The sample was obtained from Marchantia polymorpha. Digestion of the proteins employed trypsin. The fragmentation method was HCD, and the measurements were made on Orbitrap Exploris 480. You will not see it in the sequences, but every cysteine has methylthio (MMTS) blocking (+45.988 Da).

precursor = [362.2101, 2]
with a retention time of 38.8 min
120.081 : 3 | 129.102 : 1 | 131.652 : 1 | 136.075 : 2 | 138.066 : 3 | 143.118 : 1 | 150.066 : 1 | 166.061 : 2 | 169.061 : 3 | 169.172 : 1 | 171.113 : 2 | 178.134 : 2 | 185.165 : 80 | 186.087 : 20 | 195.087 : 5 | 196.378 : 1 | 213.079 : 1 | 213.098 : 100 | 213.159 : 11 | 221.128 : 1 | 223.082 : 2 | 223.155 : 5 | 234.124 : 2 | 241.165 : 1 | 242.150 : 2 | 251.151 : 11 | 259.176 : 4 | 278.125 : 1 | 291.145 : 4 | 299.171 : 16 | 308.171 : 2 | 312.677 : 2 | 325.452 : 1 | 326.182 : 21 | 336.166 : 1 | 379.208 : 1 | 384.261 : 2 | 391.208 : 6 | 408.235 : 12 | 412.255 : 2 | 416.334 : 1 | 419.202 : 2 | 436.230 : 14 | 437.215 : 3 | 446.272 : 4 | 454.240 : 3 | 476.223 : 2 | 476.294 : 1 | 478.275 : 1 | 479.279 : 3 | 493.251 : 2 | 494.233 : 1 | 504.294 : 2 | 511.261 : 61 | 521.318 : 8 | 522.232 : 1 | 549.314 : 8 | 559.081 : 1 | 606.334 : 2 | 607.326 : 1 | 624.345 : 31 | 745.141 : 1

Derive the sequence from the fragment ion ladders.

At charge 2+, a precursor m/z of 362.2101 gives a neutral mass of 722.406 Da.

y ladder from the C-terminus, baseline water + proton = 19.018:
y2 213.098: +194.080 = a gap (could be G + H, in either order)
y3 326.182: +113.084 = L/I
y4 454.240: +128.058 = Q
y5 511.261: +57.021 = G
y6 624.345: +113.084 = L/I
End of the y ladder to MH+: 99.07 = V

So far the sequence reads VLGQL<194.080>, with masses in place of the unread parts. I and L are not distinguished.

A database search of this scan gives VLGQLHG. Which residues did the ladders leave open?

194.080: HG, 194.080 by calculation
The peptide's calculated mass is 722.408 Da.

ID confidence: near certain, 99%
Ion assignments: 213.098 -> y2 +HG, 326.182 -> y3 +L, 454.240 -> y4 +Q, 511.261 -> y5 +G, 624.345 -> y6 +L, 312.677 -> y6++, 213.159 -> b2 +VL, 195.087 -> y2-H2O, 308.171 -> y3-H2O, 436.230 -> y4-H2O, 437.215 -> y4-NH3, 494.233 -> y5-NH3, 185.165 -> a2, 143.118 -> internal LG-CO, 171.113 -> internal LG, 186.087 -> internal GQ, 223.155 -> internal LH-CO, 242.150 -> internal QL, 251.151 -> internal LH, 299.171 -> internal LGQ, 379.208 -> internal QLH, 412.255 -> internal LGQL